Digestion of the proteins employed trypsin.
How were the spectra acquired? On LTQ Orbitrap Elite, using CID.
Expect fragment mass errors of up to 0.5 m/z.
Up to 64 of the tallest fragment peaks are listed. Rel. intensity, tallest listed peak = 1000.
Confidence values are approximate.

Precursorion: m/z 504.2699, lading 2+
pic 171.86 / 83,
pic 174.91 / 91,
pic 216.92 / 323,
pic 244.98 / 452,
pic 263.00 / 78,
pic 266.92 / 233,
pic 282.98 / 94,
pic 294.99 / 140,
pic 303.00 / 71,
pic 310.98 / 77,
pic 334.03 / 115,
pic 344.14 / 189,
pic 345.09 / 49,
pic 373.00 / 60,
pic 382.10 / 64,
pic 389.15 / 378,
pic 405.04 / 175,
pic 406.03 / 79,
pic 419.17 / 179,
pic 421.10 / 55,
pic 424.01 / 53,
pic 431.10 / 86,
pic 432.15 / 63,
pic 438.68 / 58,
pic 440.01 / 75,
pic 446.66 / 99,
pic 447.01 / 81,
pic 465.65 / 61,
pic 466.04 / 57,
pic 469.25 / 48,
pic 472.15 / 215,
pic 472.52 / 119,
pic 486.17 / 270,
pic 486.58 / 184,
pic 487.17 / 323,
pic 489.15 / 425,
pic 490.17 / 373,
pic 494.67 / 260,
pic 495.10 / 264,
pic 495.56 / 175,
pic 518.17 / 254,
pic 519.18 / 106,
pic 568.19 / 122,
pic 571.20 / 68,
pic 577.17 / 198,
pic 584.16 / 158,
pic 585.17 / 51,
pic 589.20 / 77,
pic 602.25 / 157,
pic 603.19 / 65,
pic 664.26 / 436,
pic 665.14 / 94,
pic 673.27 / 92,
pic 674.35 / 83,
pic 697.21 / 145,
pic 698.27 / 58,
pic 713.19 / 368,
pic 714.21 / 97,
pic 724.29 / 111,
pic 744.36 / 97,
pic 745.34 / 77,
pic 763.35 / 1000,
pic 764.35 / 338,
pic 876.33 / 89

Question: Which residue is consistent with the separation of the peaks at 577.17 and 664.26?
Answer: With a residue mass of 87.03, serine (S) matches the gap of 87.09.

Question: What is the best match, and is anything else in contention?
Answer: MIVSSAPFR
Est. probability: 99%
Other candidates: none close

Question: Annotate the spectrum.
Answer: 174.91 -> y(1), 419.17 -> y(3), 490.17 -> y(4), 577.17 -> y(5), 664.26 -> y(6), 763.35 -> y(7), 382.10 -> y(7)++, 876.33 -> y(8), 438.68 -> y(8)++, 244.98 -> b(2), 344.14 -> b(3), 431.10 -> b(4), 518.17 -> b(5), 589.20 -> b(6), 571.20 -> b(6)-H2O, 216.92 -> a(2), 495.10 -> prec-H2O++, 519.18 -> b(5) iso1, 665.14 -> y(6) iso1, 764.35 -> y(7) iso1

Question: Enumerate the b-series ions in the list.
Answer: b2, b3, b4, b5 and b6.